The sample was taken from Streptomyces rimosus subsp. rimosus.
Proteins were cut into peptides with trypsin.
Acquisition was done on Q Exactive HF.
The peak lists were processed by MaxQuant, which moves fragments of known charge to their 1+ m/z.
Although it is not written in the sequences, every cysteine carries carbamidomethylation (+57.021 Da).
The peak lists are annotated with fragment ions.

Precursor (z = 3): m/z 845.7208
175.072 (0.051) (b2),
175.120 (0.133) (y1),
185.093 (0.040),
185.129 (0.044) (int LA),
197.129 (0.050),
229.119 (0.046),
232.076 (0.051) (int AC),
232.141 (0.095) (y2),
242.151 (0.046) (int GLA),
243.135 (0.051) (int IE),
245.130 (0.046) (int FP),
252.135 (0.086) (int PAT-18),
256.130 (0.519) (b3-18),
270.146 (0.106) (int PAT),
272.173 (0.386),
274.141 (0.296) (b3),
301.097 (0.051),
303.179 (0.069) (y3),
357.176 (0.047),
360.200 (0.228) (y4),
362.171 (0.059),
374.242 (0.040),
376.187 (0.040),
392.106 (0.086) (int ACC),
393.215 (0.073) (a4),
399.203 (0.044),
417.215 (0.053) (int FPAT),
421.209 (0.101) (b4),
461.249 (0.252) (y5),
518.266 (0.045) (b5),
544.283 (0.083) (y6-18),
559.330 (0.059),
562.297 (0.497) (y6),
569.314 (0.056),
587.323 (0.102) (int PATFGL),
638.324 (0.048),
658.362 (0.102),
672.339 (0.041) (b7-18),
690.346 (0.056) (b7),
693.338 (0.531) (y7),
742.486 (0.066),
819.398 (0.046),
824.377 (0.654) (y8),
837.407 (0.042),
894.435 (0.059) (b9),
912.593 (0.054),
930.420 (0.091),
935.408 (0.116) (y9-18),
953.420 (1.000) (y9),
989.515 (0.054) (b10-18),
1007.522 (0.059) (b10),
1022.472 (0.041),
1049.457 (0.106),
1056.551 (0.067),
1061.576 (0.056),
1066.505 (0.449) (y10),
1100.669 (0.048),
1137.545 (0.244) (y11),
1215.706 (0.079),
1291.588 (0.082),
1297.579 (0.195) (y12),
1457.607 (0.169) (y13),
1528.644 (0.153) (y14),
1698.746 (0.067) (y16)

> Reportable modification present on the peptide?
None.

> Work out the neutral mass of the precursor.
Multiplying (m/z − 1.00728) by 3 gives a neutral mass of 2534.141 Da.

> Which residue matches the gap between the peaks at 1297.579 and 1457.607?
Between the peaks lies a gap of 160.028, matching cysteine (C) with carbamidomethylation, for which the residue mass is 160.031.

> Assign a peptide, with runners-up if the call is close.
SSVFPATFGLACCAIEMMTTGAGR (prob. 0.99)

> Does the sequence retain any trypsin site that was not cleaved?
No missed cleavages.

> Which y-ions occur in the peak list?
y1, y2, y3, y4, y5, y6, y7, y8, y9, y10, y11, y12, y13, y14 and y16.

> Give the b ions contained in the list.
b2, b3, b4, b5, b7, b9 and b10.

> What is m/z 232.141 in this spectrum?
The signal at m/z 232.141 is annotated y2: the last 2 residues (GR), charge 1+.